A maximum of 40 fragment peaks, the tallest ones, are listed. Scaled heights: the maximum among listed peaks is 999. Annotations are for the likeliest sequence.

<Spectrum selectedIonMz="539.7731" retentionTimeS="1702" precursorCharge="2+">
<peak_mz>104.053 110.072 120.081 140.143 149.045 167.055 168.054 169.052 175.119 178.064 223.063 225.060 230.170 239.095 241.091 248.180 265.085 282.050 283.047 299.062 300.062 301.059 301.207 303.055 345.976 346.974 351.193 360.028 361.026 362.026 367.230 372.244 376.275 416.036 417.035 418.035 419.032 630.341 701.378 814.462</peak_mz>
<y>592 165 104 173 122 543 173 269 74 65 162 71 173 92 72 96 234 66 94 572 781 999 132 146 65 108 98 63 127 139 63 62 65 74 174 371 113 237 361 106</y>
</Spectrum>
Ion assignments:
imm. M	104.053
whole tag	230.170
y(2)	265.085
b(5)	630.341
b(6)	701.378
b(7)	814.462
ID: [+229.1629]-GTAGNALMD (55%)
Precursor neutral mass: 1077.532 Da

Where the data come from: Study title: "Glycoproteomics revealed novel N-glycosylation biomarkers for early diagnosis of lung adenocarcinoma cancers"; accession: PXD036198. The sample under study is from Homo sapiens. The sample: material: blood plasma; extract: HILIC-enriched N-glycopeptides, deglycosylated with PNGase F; mixed groups: stage I lung adenocarcinoma and healthy controls. Digestion enzyme: trypsin. The instrument in this experiment was Q Exactive HF; ions were fragmented by HCD.